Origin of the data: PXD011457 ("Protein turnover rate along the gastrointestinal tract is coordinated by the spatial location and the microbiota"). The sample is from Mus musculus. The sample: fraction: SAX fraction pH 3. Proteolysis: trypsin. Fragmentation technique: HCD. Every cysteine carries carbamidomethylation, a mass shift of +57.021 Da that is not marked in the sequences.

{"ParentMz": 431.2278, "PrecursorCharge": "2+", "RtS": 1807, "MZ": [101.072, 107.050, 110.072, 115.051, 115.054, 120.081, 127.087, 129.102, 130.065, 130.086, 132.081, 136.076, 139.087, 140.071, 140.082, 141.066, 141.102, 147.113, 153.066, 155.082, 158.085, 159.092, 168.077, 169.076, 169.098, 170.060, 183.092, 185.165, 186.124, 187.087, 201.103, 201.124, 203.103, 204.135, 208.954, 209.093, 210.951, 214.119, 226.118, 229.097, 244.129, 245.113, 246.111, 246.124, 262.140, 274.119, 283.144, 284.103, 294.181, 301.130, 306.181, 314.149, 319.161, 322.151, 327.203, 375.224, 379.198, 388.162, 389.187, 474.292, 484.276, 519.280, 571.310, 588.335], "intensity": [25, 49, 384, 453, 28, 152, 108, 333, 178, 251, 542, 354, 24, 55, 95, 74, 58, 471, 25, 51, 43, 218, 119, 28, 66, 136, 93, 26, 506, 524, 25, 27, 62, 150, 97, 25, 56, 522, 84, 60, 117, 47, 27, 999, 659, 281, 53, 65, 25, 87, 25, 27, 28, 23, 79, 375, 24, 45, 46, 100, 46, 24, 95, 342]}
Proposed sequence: SWNVIDK (prob. 0.99)
Molecular formula: C39H60N10O12
Calculated monoisotopic mass: 860.4392 Da
Intensity explained: 43%
Backbone bonds with an ion: 5 of 6
Protein match: Lysosomal Pro-X carboxypeptidase (Prcp, Q7TMR0)
Protein's organism: Mus musculus
Fragment annotation:
* 129.102 = y1-H2O
* 130.086 = y1-NH3
* 147.113 = y1
* 159.092 = immonium W
* 244.129 = y2-H2O
* 245.113 = y2-NH3
* 246.124 = a2
* 262.140 = y2
* 274.119 = b2
* 327.203 = NVI internal
* 375.224 = y3
* 379.198 = y6-NH3 2+
* 388.162 = b3
* 474.292 = y4
* 571.310 = y5-NH3
* 588.335 = y5